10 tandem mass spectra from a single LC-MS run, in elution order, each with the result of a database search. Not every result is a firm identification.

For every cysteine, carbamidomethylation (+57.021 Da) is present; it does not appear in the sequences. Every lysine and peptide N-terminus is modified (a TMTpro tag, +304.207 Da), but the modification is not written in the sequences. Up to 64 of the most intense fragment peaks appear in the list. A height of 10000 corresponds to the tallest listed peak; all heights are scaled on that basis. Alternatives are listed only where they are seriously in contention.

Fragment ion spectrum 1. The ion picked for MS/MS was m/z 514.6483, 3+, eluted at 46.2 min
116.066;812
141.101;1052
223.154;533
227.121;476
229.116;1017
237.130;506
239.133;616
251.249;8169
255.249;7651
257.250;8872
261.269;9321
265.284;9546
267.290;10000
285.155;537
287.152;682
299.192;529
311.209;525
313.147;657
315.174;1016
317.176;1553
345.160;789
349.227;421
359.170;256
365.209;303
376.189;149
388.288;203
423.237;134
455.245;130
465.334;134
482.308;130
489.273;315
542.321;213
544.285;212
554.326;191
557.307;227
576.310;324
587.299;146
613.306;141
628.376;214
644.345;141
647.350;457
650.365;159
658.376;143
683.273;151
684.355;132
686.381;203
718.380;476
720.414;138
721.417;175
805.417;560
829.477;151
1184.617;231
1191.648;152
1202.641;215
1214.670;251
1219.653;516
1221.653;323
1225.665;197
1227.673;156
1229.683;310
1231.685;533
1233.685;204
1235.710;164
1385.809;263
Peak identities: 376.189 is y3 +NSR | 489.273 is y4 +L | 576.310 is y5 +S | 647.350 is y6 +A | 718.380 is y7 +A | 805.417 is y8 +S | 359.170 is y3-NH3 | 315.174 is y6-H2O++
Best match: KSAASLNSR
ID confidence: 90%
Taxon: Bos taurus
Measured neutral mass: 1540.923 Da
Order not fixed by the main ion series: N7-R9

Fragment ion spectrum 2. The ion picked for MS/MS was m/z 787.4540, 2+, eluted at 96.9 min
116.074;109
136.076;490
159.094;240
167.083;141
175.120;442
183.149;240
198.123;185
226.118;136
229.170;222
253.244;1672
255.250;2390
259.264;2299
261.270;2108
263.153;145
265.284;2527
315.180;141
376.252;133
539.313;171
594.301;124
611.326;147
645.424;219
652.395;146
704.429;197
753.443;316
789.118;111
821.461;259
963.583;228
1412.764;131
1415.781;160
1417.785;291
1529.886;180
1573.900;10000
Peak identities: 175.120 is y1 +R | 611.326 is y5 | 821.461 is y7 +PL | 376.252 is b1 +A | 539.313 is b2 +Y | 652.395 is b3 +L | 753.443 is b4 +T | 963.583 is b6 +PL | 594.301 is y5-NH3 | 1573.900 is parent | 136.076 is Y immonium
Best match: AYLTPLPQPNR
ID confidence: 90%
Measured neutral mass: 1572.893 Da
Order not fixed by the main ion series: P5-L6, P7-N10

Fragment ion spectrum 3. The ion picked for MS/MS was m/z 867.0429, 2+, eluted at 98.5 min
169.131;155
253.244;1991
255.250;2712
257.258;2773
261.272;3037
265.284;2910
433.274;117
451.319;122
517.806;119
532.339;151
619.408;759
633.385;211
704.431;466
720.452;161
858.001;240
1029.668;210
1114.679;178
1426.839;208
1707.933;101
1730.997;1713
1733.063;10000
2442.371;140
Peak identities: 451.319 is y1 +K | 619.408 is y3 +PA | 720.452 is y4 +T | 1029.668 is y7 +PVL | 433.274 is b1 +Q | 532.339 is b2 +V | 633.385 is b3 +T | 704.431 is b4 +A | 1114.679 is b8
Best match: QVTAPVLTPAK
ID confidence: 90%
Taxon: Cricetulus griseus
Measured neutral mass: 1732.071 Da
Order not fixed by the main ion series: P5-L7, P9-A10

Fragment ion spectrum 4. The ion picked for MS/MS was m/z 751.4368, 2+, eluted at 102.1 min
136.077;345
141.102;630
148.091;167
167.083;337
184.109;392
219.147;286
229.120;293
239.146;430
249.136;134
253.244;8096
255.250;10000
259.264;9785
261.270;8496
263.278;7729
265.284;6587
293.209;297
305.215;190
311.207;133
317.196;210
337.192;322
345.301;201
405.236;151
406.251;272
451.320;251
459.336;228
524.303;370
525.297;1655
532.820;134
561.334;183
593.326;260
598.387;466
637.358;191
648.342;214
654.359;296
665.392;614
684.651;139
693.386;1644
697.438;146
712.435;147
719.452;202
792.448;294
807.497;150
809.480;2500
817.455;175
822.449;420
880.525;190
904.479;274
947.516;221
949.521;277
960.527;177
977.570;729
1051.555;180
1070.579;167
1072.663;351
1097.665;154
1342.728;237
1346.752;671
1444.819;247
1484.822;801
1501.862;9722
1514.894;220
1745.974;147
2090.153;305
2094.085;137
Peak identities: 451.320 is y1 +K | 598.387 is y2 +F | 712.435 is y3 +N | 809.480 is y4 +P | 880.525 is y5 +A | 977.570 is y6 +P | 525.297 is b2 +GY | 693.386 is b4 +PA | 904.479 is b6 +PN | 1051.555 is b7 +F | 792.448 is y4-NH3 | 665.392 is a4 | 1501.862 is parent | 136.077 is Y immonium | 305.215 is tag ion
Best match: GYPAPNFK
ID confidence: 90%
Measured neutral mass: 1500.859 Da
Order not fixed by the main ion series: G1-Y2

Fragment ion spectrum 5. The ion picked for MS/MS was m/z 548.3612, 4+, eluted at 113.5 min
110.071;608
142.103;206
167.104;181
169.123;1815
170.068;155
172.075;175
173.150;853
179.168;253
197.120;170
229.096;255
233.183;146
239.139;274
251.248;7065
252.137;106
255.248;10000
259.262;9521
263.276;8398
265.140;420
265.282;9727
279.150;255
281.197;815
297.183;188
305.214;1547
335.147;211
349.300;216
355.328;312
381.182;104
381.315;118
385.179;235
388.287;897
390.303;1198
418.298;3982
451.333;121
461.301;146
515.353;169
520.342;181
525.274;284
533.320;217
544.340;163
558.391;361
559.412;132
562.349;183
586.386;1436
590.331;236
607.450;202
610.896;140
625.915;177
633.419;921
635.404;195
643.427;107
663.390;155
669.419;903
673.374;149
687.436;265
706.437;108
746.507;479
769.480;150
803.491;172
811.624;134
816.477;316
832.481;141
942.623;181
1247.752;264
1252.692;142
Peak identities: 520.342 is y2 +S[Dehydrated]K | 633.419 is y3 +L | 746.507 is y4 +L | 942.623 is y6 +PV | 418.298 is b1 +L | 515.353 is b2 +P | 586.386 is b3 +A | 687.436 is b4 +T | 816.477 is b5 +E | 669.419 is b4-H2O | 390.303 is a1 | 558.391 is a3 | 305.214 is tag ion
Best match: LPATEKPVLLS[Dehydrated]K
ID confidence: 40%
Measured neutral mass: 2189.416 Da

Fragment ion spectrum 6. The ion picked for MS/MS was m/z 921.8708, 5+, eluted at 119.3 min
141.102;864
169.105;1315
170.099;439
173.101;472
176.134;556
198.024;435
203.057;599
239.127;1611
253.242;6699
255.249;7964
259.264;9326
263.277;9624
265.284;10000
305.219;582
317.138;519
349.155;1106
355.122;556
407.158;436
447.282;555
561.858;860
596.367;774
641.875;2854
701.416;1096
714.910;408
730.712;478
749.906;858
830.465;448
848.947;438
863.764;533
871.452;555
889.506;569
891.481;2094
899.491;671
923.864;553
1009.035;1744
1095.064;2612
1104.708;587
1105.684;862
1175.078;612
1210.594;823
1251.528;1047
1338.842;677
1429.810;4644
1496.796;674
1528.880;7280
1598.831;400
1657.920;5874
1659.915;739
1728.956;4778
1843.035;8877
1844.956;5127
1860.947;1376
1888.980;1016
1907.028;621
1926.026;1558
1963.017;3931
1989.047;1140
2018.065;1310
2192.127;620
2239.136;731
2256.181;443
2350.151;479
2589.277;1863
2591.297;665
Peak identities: 1963.017 is y14 | 1095.064 is y16++ +PE | 1175.078 is y17++ +C | 1210.594 is y18++ +A | 561.858 is b5++ | 641.875 is b6++ +C | 1429.810 is b7 +F | 1528.880 is b8 +V | 1657.920 is b9 +E | 1728.956 is b10 +A | 1888.980 is b11 +C | 1009.035 is b12++ +Q | 2256.181 is b15 +PAA | 1104.708 is b5-H2O | 1105.684 is b5-NH3 | 2239.136 is b15-NH3
Best match: KGQVTCFVEACQPAACPEPVKLEGACCPVCLR isolated at M+1
ID confidence: 90%
Taxon: Cricetulus griseus
Measured neutral mass: 4604.318 Da (M+1 peak)
Order not fixed by the main ion series: K1-T5, P13-A14, P17-E18, P19-R32

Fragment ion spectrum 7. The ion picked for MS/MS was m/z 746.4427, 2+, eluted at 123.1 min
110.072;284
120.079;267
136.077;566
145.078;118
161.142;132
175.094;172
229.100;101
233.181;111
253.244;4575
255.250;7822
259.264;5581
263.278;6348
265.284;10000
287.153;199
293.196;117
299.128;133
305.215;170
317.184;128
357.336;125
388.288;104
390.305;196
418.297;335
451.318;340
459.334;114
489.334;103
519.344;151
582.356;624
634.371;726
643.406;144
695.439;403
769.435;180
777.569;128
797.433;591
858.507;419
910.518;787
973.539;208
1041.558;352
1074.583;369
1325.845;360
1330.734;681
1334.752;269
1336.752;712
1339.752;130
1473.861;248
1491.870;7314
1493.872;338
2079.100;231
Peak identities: 451.318 is y1 +K | 582.356 is y2 +M | 695.439 is y3 +L | 858.507 is y4 +Y | 973.539 is y5 +D | 1074.583 is y6 +T | 418.297 is b1 +L | 519.344 is b2 +T | 634.371 is b3 +D | 797.433 is b4 +Y | 910.518 is b5 +L | 1041.558 is b6 +M | 390.305 is a1 | 769.435 is a4 | 1491.870 is parent | 136.077 is Y immonium | 305.215 is tag ion
Best match: LTDYLMK
ID confidence: 90%
Measured neutral mass: 1490.871 Da
Order not fixed by the main ion series: none

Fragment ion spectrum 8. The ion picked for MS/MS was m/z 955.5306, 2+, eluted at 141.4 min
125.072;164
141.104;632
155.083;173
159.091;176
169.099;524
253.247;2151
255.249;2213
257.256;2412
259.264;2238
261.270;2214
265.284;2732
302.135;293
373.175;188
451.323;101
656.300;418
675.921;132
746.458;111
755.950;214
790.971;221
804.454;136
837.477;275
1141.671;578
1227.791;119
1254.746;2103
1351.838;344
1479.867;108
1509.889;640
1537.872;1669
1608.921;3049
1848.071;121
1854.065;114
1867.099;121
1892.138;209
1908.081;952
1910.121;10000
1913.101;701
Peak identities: 302.135 is y3 +PAD | 373.175 is y4 +A | 656.300 is y6 +PW | 1141.671 is b4 | 1254.746 is b5 +L | 1537.872 is b7 +PW | 1608.921 is b8 +A | 1509.889 is a7 | 159.091 is W immonium
Best match: KCMLLPWAPAD
ID confidence: 65%
Measured neutral mass: 1909.047 Da

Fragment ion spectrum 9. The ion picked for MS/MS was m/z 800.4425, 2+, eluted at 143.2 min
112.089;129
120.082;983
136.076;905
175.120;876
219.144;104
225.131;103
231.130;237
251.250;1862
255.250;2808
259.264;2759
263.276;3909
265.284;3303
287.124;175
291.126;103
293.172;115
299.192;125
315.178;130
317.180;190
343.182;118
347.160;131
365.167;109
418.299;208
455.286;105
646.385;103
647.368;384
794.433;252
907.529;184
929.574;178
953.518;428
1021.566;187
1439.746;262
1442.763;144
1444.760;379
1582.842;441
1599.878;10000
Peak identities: 175.120 is y1 +R | 953.518 is y7 | 418.299 is b1 +L | 647.368 is b3 +ND | 794.433 is b4 +F | 907.529 is b5 +I | 1021.566 is b6 +N | 1599.878 is parent | 120.082 is F immonium | 136.076 is Y immonium
Best match: LNDFINYLQR
ID confidence: 85%
Measured neutral mass: 1598.870 Da
Order not fixed by the main ion series: N2-D3, Y7-Q9

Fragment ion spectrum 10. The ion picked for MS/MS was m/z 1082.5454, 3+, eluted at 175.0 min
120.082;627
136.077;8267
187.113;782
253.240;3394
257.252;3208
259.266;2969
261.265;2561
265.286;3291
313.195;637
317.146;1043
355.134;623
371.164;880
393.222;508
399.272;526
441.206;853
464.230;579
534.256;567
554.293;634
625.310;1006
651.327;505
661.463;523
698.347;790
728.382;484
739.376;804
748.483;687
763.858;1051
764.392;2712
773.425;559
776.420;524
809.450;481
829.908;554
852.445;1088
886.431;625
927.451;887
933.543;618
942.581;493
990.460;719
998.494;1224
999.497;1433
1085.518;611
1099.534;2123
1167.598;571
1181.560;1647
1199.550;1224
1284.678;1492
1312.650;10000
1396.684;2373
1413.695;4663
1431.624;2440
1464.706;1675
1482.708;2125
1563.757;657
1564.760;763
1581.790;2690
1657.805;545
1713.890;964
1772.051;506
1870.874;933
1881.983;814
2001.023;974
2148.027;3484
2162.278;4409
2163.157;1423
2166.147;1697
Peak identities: 764.392 is b4 | 927.451 is b5 +Y | 998.494 is b6 +A | 1085.518 is b7 +S | 1199.550 is b8 +N | 1312.650 is b9 +I | 1413.695 is b10 +T | 2148.027 is b16 | 1181.560 is b8-H2O | 1396.684 is b10-NH3 | 1482.708 is b11-H2O | 1581.790 is b12-H2O | 441.206 is internal PSQQ | 554.293 is internal PSQQI | 120.082 is F immonium | 136.077 is Y immonium | 999.497 is b6 13C
Best match: EMAQYASNITSVLCQFPSQQIANILD
ID confidence: 90%
Measured neutral mass: 3244.614 Da
Order not fixed by the main ion series: E1-Q4, S11-F16, P17-D26

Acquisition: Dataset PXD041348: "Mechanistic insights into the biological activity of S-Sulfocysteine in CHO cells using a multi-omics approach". Material from Cricetulus griseus was analysed. Cell pellets lysed in RIPA, reduced/alkylated, on-bead trypsin digestion (KingFisher), TMTpro 16plex labeling, mixed, high-pH reversed-phase fractionation; nanoLC on Aurora C18 column with timsTOF Pro in DDA-PASEF positive mode. Conditions of this sample: run type: fraction series; strain: CHO-K1 GS; material: cells; extract: tryptic peptides, high pH reversed-phase fraction; fraction: fraction 4. Proteolysis was carried out with trypsin. Measured on timsTOF Pro.